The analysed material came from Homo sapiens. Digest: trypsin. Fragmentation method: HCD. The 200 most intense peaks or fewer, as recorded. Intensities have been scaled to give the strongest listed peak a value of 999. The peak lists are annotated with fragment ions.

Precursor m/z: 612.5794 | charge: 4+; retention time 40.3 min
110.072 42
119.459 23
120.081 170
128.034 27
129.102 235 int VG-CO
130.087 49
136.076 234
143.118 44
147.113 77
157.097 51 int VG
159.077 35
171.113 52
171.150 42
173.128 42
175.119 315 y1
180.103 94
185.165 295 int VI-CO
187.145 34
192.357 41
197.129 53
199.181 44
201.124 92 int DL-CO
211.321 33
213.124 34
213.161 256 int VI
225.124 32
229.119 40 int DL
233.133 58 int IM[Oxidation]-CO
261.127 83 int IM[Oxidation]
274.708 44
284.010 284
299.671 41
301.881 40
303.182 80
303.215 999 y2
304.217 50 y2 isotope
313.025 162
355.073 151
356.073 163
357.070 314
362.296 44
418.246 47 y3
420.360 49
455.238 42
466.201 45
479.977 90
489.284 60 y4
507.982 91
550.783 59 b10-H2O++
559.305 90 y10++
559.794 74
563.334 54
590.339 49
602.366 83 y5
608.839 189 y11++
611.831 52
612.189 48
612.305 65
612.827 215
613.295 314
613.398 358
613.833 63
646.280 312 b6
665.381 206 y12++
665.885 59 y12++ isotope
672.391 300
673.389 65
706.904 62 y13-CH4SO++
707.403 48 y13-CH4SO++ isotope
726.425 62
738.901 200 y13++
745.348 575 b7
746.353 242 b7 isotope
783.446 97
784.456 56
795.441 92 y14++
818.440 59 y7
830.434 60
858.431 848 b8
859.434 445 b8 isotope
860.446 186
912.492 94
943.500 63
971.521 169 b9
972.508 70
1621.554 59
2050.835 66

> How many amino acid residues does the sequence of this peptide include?
Its length is 22 residues.

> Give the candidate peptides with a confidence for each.
* TERGSDVIIM[Oxidation]LVGNKTDLADKR (99%)

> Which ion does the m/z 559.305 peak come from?
Peak m/z 559.305 -> y10++: the last 10 residues (GNKTDLADKR), charge 2+.